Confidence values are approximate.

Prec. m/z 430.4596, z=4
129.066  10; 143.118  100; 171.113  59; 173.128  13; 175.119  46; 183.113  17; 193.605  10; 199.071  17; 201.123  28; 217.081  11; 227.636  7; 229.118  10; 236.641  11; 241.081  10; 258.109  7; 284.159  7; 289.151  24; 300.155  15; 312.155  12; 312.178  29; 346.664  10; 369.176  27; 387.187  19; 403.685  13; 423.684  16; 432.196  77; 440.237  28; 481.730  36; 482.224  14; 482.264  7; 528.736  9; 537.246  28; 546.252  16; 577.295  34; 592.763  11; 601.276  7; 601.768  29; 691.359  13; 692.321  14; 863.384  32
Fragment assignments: 175.119 = y(1) +R; 312.178 = y(2) +H; 440.237 = y(3) +Q; 577.295 = y(4) +H; 289.151 = y(4)^2; 692.321 = y(5) +D; 346.664 = y(5)^2; 403.685 = y(6)^2 +N; 863.384 = y(7) +G; 432.196 = y(7)^2; 481.730 = y(8)^2 +V; 546.252 = y(9)^2 +E; 171.113 = b(2) +AV; 300.155 = b(3) +E; 387.187 = b(4) +S; 423.684 = y(7)-NH3^2; 537.246 = y(9)-H2O^2; 601.276 = y(10)-H2O^2; 601.768 = y(10)-NH3^2; 369.176 = b(4)-H2O; 482.264 = b(5)-H2O; 143.118 = a(2); 173.128 = internal SI-CO; 183.113 = internal SI-H2O; 199.071 = internal ES-H2O; 201.123 = internal SI; 217.081 = internal ES; 229.118 = internal VE; 258.109 = internal QE
ID: AVESIQEVGNDHQHR
P(correct): 0.99
Molecular formula: C70H111N25O26; Precursor mass error: -2.3 ppm; Explained intensity: 87%; Bonds covered: 12 of 14; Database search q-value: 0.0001; Observed mass: 1717.809 Da; Order not fixed by the main ion series: A1-V2, I5-Q6

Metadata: Origin (species): Marchantia polymorpha. The proteins had been digested by trypsin. Fragmentation was carried out by HCD, with Orbitrap Exploris 480 as the instrument.